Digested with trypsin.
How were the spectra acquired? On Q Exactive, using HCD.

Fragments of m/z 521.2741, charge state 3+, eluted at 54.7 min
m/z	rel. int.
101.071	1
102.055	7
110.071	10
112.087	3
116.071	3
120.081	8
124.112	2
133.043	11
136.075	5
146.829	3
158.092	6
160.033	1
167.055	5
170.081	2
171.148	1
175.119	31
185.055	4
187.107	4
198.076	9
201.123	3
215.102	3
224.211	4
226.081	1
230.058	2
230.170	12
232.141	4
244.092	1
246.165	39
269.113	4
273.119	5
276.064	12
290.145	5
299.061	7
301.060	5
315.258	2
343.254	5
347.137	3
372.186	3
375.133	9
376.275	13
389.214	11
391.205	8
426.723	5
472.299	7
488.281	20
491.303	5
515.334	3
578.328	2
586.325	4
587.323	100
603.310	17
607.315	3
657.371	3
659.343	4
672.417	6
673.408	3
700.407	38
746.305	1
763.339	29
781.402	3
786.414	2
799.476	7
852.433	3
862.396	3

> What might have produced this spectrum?
(+229.16)-LEDLVC(+57.02)DVVDR
Confidence in the match: 0.99

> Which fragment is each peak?
102.055,E immonium
112.087,R-NH3 immonium
133.043,C(cam) immonium
158.092,y1-NH3+
175.119,y1+
187.107,int DV-CO
215.102,int DV
230.170,intact tag
273.119,y2-NH3+
276.064,int C(+57.02)D
290.145,y2+
315.258,a1+
343.254,b1+
372.186,y3-NH3+
375.133,int VC(+57.02)D
389.214,y3+
472.299,b2+
488.281,y4+
587.323,b3+
603.310,y5+
672.417,a4+
700.407,b4+
763.339,y6+
781.402,p++
799.476,b5+

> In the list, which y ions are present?
y1, y2, y3, y4, y5 and y6.

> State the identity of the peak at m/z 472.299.
m/z 472.299 represents b2+, namely the first 2 residues (LE), charge 1+.

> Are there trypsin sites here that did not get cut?
Count: 0.

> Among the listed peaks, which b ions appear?
b1, b2, b3, b4 and b5.